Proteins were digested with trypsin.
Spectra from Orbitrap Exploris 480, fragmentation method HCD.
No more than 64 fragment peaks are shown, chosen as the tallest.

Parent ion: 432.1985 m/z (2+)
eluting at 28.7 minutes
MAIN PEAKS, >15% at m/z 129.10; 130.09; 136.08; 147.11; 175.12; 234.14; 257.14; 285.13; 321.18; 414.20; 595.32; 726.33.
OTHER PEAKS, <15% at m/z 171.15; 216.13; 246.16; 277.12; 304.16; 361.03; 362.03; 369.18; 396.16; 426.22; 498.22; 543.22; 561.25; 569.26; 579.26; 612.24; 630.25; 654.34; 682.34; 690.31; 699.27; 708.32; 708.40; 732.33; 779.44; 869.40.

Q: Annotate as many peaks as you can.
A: 129.10: y1-18, 147.11: y1, 285.13: b2, 130.09: y1-17, 234.14: y2, 726.33: y6, 257.14: a2, 321.18: y3, 216.13: y2-18, 579.26: y5, 543.22: b4, 396.16: b3-18, 277.12: internal FE, 612.24: b5-18, 630.25: b5, 561.25: y5-18, 699.27: b6-18, 708.32: y6-18

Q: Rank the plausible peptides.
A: HFEESSK, probability 0.99

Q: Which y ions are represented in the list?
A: y1, y2, y3, y5 and y6.